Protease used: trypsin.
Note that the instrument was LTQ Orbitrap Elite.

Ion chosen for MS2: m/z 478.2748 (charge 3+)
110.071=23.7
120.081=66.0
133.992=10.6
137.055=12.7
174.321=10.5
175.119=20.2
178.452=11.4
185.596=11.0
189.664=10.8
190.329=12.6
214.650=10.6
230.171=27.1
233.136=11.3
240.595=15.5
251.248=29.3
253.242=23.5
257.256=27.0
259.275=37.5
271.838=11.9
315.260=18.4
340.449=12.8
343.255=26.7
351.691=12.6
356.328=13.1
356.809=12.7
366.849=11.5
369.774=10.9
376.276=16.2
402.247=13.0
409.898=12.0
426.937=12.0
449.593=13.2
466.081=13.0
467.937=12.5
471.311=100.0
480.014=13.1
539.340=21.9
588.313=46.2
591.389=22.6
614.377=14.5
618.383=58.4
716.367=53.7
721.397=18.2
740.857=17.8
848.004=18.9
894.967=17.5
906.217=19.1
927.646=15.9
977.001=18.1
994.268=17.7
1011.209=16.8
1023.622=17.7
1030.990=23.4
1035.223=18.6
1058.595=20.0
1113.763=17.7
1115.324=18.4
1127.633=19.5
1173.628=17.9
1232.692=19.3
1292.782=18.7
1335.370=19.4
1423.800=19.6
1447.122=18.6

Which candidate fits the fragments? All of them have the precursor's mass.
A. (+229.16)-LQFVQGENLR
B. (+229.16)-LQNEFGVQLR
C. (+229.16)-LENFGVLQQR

A
Counting the matched b and y ions gives 7 for A, 3 for B and 2 for C.

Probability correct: 99%
Fragment assignments: F immonium 120.081 | y1 175.119 | cleaved tag 230.171 | a1 315.260 | b1 343.255 | y3 402.247 | b2 471.311 | y5 588.313 | b3 618.383 | y6 716.367